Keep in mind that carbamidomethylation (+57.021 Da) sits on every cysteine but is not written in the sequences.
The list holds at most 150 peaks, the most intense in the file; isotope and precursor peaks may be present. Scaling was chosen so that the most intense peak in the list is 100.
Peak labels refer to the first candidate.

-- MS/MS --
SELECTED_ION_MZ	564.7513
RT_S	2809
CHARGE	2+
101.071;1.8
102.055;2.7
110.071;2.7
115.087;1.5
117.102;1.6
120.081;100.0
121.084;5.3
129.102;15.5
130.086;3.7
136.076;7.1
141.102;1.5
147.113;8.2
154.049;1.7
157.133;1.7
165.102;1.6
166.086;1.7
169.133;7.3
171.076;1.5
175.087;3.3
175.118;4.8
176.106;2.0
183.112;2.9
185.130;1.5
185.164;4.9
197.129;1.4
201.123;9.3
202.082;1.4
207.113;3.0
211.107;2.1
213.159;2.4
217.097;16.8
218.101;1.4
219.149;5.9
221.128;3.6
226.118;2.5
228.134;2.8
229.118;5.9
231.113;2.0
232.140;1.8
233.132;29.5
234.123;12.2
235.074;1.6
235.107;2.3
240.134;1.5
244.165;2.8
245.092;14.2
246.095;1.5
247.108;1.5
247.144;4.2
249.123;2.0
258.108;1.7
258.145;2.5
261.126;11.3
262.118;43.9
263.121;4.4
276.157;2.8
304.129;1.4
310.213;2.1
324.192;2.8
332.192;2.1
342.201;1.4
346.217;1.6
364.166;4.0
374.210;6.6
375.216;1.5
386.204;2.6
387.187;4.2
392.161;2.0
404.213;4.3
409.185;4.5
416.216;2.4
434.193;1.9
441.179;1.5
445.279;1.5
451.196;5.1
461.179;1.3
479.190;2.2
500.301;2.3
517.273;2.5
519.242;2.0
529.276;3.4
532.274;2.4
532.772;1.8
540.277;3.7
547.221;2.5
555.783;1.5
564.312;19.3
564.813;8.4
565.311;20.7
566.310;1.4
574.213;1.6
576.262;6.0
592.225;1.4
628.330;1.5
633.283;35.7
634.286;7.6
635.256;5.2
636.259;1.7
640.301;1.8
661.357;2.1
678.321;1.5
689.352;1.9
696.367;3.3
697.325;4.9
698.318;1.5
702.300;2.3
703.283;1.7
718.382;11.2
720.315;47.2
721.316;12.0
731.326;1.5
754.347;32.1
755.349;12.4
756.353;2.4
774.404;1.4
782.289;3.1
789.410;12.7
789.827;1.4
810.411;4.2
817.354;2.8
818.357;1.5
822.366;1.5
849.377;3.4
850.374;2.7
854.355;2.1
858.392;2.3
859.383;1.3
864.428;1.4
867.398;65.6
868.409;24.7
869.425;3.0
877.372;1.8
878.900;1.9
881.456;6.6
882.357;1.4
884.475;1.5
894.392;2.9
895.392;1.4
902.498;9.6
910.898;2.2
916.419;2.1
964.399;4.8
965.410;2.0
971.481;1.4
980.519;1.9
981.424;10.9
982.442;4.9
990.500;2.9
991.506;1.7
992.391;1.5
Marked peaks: 147.113 y1 +K, 276.157 y2 +E, 404.213 y3 +Q, 519.242 y4 +D, 576.262 y5 +G, 633.283 y6 +G, 720.315 y7 +S, 434.193 y8^2 +F, 981.424 y9 +N, 262.118 b2 +FN, 409.185 b3 +F, 129.102 y1-H2O, 130.086 y1-NH3, 258.145 y2-H2O, 386.204 y3-H2O, 387.187 y3-NH3, 702.300 y7-H2O, 703.283 y7-NH3, 849.377 y8-H2O, 964.399 y9-NH3, 245.092 b2-NH3, 392.161 b3-NH3, 479.190 b4-NH3, 234.123 a2, 202.082 int(SGG), 207.113 int(FS-CO), 217.097 int(FS-H2O), 235.107 int(FS), 258.108 int(QE), 101.071 Q immonium, 102.055 E immonium, 120.081 F immonium, 121.084 F immonium+i, 218.101 int(FS-H2O)+i, 246.095 b2-NH3+i, 263.121 b2+i, 634.286 y6+i, 721.316 y7+i, 850.374 y8-H2O+i, 965.410 y9-NH3+i
Leading candidate: FNFSGGDQEK
Posterior probability: 99%
Formula: C49H69N13O18
Monoisotopic mass: 1127.4884 Da
Mass error: -0.3 ppm
Cleavages seen: 9 of 9
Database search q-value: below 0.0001
Precursor neutral mass: 1127.488 Da
Stretches of unproven order: none

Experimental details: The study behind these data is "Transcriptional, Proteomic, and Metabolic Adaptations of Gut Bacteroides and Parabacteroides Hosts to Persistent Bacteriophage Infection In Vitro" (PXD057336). Proteolysis was carried out with trypsin. Recorded with HCD fragmentation (instrument: Orbitrap Exploris 480).